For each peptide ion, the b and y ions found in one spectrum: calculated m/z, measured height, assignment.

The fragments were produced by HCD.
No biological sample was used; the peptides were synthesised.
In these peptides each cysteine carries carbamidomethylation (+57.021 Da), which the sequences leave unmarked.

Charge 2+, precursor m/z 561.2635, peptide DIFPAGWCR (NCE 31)
175.119/2 (y1+),
229.118/28 (b2+),
335.150/2 (y2+),
373.674/59 (y6++),
376.187/3 (b3+),
447.208/21 (y7++),
521.229/2 (y3+),
578.250/18 (y4+),
649.287/23 (y5+),
746.340/100 (y6+),
893.409/19 (y7+)

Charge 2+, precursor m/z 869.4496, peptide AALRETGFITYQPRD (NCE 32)
387.199/63 (y3+),
412.267/28 (b4+),
530.793/19 (b10++),
678.321/21 (y5+),
779.368/37 (y6+),
802.931/100 (b14++),
892.452/40 (y7+),
959.531/37 (b9+),
1060.579/30 (b10+),
1096.542/44 (y9+),
1197.590/60 (y10+),
1223.642/33 (b11+),
1326.632/58 (y11+),
1351.700/74 (b12+)

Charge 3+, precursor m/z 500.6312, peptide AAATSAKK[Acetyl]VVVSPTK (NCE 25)
143.081/21 (b2+),
147.113/2 (y1+),
214.119/6 (b3+),
315.166/3 (b4+),
315.695/2 (y6++),
345.213/5 (y3+),
386.222/5 (b8++),
432.245/9 (y4+),
435.756/6 (b9++),
450.282/1 (y8++),
485.290/2 (b10++),
514.329/2 (y9++),
531.314/17 (y5+),
549.848/7 (y10++),
593.364/27 (y11++),
630.382/20 (y6+),
643.888/44 (y12++),
679.406/100 (y13++),
714.925/15 (y14++),
729.451/6 (y7+),
771.436/5 (b8+),
870.504/6 (b9+),
899.556/2 (y8+),
969.573/1 (b10+)